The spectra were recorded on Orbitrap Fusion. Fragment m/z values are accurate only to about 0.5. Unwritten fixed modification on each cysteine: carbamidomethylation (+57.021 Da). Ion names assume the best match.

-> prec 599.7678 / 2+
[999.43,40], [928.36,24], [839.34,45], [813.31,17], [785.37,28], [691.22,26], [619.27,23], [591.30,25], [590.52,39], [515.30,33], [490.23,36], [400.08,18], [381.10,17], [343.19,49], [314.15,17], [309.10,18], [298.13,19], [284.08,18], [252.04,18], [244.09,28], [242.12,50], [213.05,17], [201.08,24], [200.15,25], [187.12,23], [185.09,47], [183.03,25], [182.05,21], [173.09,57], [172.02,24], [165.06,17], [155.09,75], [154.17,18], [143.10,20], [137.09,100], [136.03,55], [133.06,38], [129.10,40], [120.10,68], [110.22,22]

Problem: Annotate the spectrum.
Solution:
y1	155.09
y2	242.12
y3	343.19
y4	490.23
y5	619.27
y7	839.34
y8	999.43
b2	200.15
y1-H2O	137.09
b2-H2O	182.05
b2-NH3	183.03
b4-NH3	400.08
b6-H2O	691.22
a2	172.02
prec-H2O++	590.52
immonium F	120.10
immonium Y	136.03

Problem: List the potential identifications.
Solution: QACGYEFTSK[+8.0142] (prob. 99%)

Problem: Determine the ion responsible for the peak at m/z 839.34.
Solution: m/z 839.34 is due to y7, that is, the last 7 residues (GYEFTSK), charge 1+.

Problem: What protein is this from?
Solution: Cullin-2 (CUL2, Q13617), residues 463 to 472.

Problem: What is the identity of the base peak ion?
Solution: m/z 137.09 represents y1-H2O, namely the last residue (K), charge 1+ after loss of water.

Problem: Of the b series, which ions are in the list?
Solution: b2.